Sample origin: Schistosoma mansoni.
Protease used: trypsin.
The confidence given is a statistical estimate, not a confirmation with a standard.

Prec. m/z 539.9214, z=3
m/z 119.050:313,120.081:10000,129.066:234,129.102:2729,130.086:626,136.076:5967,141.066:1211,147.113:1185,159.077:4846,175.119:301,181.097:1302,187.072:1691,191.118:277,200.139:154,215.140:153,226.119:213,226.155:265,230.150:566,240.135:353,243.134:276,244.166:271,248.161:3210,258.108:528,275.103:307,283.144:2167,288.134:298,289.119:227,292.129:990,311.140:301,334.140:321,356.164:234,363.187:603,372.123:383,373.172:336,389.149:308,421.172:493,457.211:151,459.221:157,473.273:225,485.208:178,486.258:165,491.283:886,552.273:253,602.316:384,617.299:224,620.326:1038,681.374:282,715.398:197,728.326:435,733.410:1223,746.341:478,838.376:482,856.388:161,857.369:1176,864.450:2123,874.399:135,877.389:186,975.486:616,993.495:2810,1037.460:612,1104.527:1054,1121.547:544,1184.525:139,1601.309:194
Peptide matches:
#1 DAFYQEMLEKDTK - 99%
Monoisotopic mass: 1616.7392 Da
Error: +1.9 ppm
Matched intensity: 81%
Cleavages seen: 11 of 12
Order taken from the database: D1-A2
Ions assigned:
120.081,immonium F
129.102,y1-H2O
130.086,y1-NH3
136.076,immonium Y
147.113,y1
159.077,a2
187.072,b2
215.140,internal-LE-CO
230.150,y2-H2O
243.134,internal-LE
248.161,y2
258.108,internal-QE
283.144,internal-FY-CO
292.129,internal-YQ
311.140,internal-FY
334.140,b3
363.187,y3
373.172,internal-EKD
389.149,internal-QEM
421.172,internal-YQE
473.273,y4-H2O
486.258,internal-LEKD
491.283,y4
552.273,y9-H2O++
602.316,y5-H2O
620.326,y5
715.398,y6-H2O
733.410,y6
864.450,y7
975.486,y8-H2O
993.495,y8
1104.527,y9-NH3
1121.547,y9